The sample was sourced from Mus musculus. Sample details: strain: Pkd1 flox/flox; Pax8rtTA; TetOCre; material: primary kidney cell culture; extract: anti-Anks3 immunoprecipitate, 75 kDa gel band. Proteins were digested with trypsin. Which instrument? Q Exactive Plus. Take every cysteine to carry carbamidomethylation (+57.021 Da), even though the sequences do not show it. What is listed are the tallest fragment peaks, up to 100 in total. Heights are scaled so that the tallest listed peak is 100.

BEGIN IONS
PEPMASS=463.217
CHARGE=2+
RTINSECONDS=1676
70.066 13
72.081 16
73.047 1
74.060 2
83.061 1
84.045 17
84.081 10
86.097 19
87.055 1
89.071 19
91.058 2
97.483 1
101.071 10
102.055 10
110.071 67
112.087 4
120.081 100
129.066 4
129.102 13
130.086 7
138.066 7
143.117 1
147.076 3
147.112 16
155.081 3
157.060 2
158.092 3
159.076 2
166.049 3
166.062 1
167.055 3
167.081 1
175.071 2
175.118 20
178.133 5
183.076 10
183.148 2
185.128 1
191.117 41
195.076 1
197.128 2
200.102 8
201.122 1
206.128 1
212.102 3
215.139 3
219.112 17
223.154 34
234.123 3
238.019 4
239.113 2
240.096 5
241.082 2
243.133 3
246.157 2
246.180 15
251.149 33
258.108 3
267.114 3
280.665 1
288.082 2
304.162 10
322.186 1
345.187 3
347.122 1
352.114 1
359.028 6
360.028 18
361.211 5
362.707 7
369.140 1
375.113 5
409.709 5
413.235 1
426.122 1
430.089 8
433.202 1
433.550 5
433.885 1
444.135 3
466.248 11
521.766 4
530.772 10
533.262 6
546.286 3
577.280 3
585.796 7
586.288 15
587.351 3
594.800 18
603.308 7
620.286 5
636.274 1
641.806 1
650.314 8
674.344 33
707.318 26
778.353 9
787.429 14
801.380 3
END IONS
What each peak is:
m/z 72.081: Imm-V
m/z 84.081: Imm-K-NH3
m/z 120.081: Imm-F
m/z 129.102: y1-H2O
m/z 130.086: y1-NH3
m/z 147.112: y1
m/z 191.117: a2
m/z 219.112: b2
m/z 246.180: y2
m/z 288.082: internal GDD
m/z 347.122: internal SSGD
m/z 361.211: y3
m/z 375.113: internal SGDD
m/z 620.286: y6
m/z 707.318: y7
m/z 778.353: y8
Interpretation: FASSGDDVK
Conf.: 99%
Monoisotopic mass: 924.4189 Da
Intensity explained: 33%
Cleavages seen: 6 of 8
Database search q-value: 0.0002
Species: Mus musculus
Probably co-isolated: HLAAVEER [z=2] - y1 175.118, b2 251.149, y2 304.162, b3 322.186, y3 433.202, y5 603.308, y6 674.344, y7 787.429